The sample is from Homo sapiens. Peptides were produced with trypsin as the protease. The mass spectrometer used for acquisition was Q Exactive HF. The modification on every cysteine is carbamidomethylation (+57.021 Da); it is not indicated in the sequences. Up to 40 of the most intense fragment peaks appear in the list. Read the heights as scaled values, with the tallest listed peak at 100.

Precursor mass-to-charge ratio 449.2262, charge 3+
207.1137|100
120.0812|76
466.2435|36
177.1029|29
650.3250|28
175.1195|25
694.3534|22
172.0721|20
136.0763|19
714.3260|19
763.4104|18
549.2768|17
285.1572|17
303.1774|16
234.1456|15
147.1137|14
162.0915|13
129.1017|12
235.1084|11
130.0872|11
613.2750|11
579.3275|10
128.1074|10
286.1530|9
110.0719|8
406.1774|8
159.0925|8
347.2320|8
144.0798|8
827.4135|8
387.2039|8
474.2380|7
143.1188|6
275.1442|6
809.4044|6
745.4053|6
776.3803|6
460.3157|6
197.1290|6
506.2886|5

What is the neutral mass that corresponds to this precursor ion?
From (m/z − 1.00728) × 3 we get 1344.657 Da.

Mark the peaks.
m/z 175.1195: y1
m/z 303.1774: y2
m/z 466.2435: y3
m/z 613.2750: y4
m/z 714.3260: y5
m/z 827.4135: y6
m/z 235.1084: b2
m/z 406.1774: b4
m/z 286.1530: y2-NH3
m/z 549.2768: y4-CH4SO
m/z 650.3250: y5-CH4SO
m/z 763.4104: y6-CH4SO
m/z 809.4044: y6-H2O
m/z 207.1137: a2
m/z 172.0721: internal NG
m/z 285.1572: internal NGL
m/z 120.0812: F immonium
m/z 136.0763: Y immonium

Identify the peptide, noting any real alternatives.
SFNGLLTM(ox)YQR, 99%

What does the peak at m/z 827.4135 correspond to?
Identity of m/z 827.4135: y6 - the last 6 residues (LTMYQR), charge 1+.